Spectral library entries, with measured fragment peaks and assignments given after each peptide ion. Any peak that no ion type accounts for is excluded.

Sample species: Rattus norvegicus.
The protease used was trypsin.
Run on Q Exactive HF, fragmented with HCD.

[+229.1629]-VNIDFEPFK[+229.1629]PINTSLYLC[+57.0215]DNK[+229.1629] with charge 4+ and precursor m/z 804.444
102.056	78 <immonium E>
120.081	191 <immonium F>
136.076	435 <immonium Y>
230.170	511 <cleaved tag>
376.276	999 <y1>
490.319	348 <y2>
602.388	73 <internal PFK[+229.1629]>
605.349	337 <y3>
671.397	250 <b4>
748.356	70 <y4-NH3>
765.378	619 <y4>
774.946	576 <b9(2+)>
818.461	129 <b5>
878.458	263 <y5>
880.015	89 <b11(2+)>
947.507	275 <b6>
1022.078	144 <b14-H2O(2+)>
1022.566	160 <b14-NH3(2+)>
1031.077	191 <b14(2+)>
1041.512	112 <y6>
1078.617	82 <b15-H2O(2+)>
1087.622	272 <b15(2+)>
1169.153	150 <b16(2+)>
Confidence: 0.99